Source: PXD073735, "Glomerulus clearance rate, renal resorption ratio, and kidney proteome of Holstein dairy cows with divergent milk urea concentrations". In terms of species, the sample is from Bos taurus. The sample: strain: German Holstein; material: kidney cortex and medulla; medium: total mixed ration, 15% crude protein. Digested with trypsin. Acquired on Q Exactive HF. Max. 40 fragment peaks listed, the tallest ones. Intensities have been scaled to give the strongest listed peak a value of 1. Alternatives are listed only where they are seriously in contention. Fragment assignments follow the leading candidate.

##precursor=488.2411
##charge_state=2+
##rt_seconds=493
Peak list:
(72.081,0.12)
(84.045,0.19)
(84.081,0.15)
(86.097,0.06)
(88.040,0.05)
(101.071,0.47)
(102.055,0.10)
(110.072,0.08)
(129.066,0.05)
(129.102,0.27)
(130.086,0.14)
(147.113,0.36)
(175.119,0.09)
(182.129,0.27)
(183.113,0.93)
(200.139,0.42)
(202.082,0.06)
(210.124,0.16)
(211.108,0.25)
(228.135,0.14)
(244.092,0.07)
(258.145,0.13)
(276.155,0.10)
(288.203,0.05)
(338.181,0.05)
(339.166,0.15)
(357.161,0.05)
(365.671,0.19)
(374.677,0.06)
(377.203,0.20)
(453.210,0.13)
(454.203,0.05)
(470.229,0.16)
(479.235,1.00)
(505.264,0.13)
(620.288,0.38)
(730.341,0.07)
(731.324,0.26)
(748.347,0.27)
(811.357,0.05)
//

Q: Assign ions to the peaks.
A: 147.113: y1 +K, 276.155: y2 +E, 377.203: y3 +T, 505.264: y4 +Q, 620.288: y5 +D, 748.347: y6 +Q, 374.677: y6^2+, 228.135: b2 +QV, 129.102: y1-H2O, 130.086: y1-NH3, 258.145: y2-H2O, 730.341: y6-H2O, 731.324: y6-NH3, 365.671: y6-H2O^2+, 210.124: b2-H2O, 211.108: b2-NH3, 338.181: b3-H2O, 339.166: b3-NH3, 453.210: b4-H2O, 811.357: b7-H2O, 101.071: a1, 200.139: a2, 479.235: p-H2O^2+, 244.092: int. QD, 72.081: imm(V), 84.045: imm(E-H2O), 84.081: imm(K-NH3), 88.040: imm(D), 102.055: imm(E)

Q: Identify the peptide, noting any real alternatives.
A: QVQDQTEK
Est. probability: 99%